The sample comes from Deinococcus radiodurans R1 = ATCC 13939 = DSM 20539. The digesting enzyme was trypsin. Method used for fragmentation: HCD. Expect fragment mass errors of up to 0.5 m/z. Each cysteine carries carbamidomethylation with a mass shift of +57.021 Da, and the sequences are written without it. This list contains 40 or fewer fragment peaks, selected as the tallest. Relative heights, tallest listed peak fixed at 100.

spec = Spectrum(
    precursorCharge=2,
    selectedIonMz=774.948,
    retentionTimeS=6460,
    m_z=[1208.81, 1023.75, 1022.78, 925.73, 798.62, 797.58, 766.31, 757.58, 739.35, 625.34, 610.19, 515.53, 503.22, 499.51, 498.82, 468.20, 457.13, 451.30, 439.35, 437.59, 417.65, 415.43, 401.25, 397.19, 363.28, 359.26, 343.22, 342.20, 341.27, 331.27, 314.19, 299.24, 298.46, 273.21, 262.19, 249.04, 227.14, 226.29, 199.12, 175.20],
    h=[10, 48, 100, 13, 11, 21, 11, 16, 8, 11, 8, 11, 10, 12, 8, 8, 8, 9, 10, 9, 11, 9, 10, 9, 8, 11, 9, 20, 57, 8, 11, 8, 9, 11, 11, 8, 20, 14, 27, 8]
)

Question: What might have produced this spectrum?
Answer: ILNWPQPVLEALR (99%)

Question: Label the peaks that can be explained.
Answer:
1022.78	y9
341.27	b3
1023.75	y9 13C
199.12	a2
797.58	y7
227.14	b2
925.73	y8
499.51	a4
766.31	parent-H2O^2
798.62	y7 13C
359.26	y3
1208.81	y10
175.20	y1

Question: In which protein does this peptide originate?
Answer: Probable chromosome 2-partitioning protein ParB (parB2, Q9RZE7), residues 188 to 200.

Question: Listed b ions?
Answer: b2 and b3.

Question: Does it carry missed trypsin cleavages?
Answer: None.